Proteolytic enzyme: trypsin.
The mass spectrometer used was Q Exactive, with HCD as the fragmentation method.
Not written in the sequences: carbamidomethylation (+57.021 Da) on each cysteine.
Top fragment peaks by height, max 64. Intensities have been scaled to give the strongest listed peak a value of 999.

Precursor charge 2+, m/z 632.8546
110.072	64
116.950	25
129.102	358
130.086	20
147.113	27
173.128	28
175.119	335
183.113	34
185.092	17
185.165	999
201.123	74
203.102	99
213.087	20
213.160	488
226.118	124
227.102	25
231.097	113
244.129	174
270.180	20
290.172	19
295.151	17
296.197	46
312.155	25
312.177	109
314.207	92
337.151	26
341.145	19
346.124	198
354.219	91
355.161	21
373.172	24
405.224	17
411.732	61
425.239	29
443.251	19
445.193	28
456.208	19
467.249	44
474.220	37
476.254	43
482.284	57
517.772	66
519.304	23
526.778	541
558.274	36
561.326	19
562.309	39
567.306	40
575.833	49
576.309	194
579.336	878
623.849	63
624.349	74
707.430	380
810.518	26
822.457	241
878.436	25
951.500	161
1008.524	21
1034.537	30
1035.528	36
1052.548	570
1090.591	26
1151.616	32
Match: IVTEDKPGIHR
Confidence: 0.99
Mods: none; Molecular formula: C55H93N17O17; Mass error: +0.9 ppm; Share of listed intensity explained: 89%; Species: Acetivibrio thermocellus; Observed mass: 1263.695 Da
Peak annotations: 110.072 is Imm-H, 173.128 is int(VT-CO), 175.119 is y1, 183.113 is int(VT-H2O), 185.165 is a2, 201.123 is int(VT), 203.102 is int(TE-CO), 213.087 is int(TE-H2O), 213.160 is b2, 231.097 is int(TE), 244.129 is int(DK), 290.172 is y5^2, 295.151 is y2-NH3, 296.197 is b3-H2O, 312.177 is y2, 314.207 is b3, 346.124 is int(TED), 354.219 is y6^2, 355.161 is int(EDK-H2O), 373.172 is int(EDK), 405.224 is int(PGIH), 411.732 is y7^2, 425.239 is b4-H2O, 443.251 is b4, 445.193 is int(VTED), 467.249 is y8-H2O^2, 474.220 is int(TEDK), 476.254 is y8^2, 482.284 is y4, 517.772 is y9-H2O^2, 526.778 is y9^2, 558.274 is b5, 562.309 is y5-NH3, 567.306 is y10-H2O^2, 576.309 is y10^2, 579.336 is y5, 623.849 is parent-H2O^2, 624.349 is parent-H2O^2 M+1, 707.430 is y6, 822.457 is y7, 951.500 is y8, 1034.537 is y9-H2O, 1035.528 is y9-NH3, 1052.548 is y9, 1090.591 is b10, 1151.616 is y10